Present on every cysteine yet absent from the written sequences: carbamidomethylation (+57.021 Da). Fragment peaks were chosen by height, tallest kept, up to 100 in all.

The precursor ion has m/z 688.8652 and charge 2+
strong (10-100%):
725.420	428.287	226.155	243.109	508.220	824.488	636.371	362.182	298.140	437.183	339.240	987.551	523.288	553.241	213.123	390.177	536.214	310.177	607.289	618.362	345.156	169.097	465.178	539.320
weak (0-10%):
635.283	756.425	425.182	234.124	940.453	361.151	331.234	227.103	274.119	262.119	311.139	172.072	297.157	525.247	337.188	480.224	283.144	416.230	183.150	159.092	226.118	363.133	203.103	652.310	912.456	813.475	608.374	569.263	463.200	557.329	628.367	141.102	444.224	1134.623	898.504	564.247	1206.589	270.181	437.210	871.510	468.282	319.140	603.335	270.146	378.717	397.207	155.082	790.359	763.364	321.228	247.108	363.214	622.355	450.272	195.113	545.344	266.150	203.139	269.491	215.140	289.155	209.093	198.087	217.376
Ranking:
1. AGNFYVPAEPKLA [confident]
Chemical formula: C65H97N15O18
Share of listed intensity explained: 69%
From protein: Large ribosomal subunit protein uL30 (Rpl7, P14148)
Position in protein: 100-112
Precursor neutral mass: 1375.716 Da
Fragment assignments:
- y2, 203.14
- y3, 331.23
- y4, 428.29
- y5, 557.33
- y6, 628.37
- y7, 725.42
- y7(2+), 363.21
- y8, 824.49
- y9, 987.55
- y10, 1134.62
- b3, 243.11
- b4, 390.18
- b5, 553.24
- b6, 652.31
- y5-18, 539.32
- b5-17, 536.21
- b6-17, 635.28
- a4, 362.18
- a5, 525.25
- int. PA-28, 141.10
- int. PA, 169.10
- int. GN, 172.07
- int. EP-18, 209.09
- int. PK, 226.16
- int. EP, 227.10
- int. NF-28, 234.12
- int. NF, 262.12
- int. FY-28, 283.14
- int. PAE, 298.14
- int. FY, 311.14
- int. GNF, 319.14
- int. PKL, 339.24
- int. VPAE, 397.21
- int. NFY, 425.18
- int. EPKL, 468.28
- int. PAEPK, 523.29
- int. PAEPKL, 636.37

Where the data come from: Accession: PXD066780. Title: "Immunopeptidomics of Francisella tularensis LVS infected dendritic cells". No protease step here; the peptides were measured undigested. These spectra were measured on Q Exactive.